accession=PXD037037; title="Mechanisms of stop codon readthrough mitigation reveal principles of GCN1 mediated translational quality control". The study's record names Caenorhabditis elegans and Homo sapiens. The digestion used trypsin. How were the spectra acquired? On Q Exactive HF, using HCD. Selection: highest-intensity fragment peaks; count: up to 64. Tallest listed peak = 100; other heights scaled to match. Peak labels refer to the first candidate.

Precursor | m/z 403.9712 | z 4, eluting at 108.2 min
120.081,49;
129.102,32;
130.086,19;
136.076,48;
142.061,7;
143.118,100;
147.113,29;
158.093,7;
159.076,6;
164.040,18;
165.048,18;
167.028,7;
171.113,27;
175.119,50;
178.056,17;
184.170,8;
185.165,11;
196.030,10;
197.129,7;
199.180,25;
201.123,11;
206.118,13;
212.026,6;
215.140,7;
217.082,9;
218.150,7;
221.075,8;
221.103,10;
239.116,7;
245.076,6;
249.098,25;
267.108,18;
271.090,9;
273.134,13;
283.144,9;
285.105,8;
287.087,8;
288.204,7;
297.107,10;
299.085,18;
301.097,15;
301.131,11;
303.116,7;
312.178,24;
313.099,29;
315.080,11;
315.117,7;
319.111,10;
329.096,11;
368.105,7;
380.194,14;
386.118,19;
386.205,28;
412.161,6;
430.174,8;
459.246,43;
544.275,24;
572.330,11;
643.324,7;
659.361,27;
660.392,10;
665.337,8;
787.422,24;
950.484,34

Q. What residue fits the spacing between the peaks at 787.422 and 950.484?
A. Between the peaks lies a gap of 163.062, matching tyrosine (Y), for which the residue mass is 163.063.

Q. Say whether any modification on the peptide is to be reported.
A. No, none.

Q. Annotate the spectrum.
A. y1 +R at 175.119; y2 +H at 312.178; y3 +F at 459.246; y4 +L at 572.330; y5 +S at 659.361; y6 +Q at 787.422; y7 +Y at 950.484; y8^2 +H at 544.275; y10^2 +LE at 665.337; b2 +AV at 171.113; y1-NH3 at 158.093; a2 at 143.118; int. SL at 201.123; int. EH-CO at 239.116; int. EH-H2O at 249.098; int. EH at 267.108; int. HY-CO at 273.134; int. HY at 301.131; int. LEH at 380.194; int. EHY-H2O at 412.161; int. EHY at 430.174; imm F at 120.081; imm Y at 136.076

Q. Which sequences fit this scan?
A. AVLLEHYQSLFHR
Match confidence: confident, 99%

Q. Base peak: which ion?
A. The peak at m/z 143.118 is assigned to a2, which represents the first 2 residues (AV), charge 1+, minus CO.

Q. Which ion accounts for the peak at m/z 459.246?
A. The peak at m/z 459.246 comes from y3, that is, the last 3 residues (FHR), charge 1+.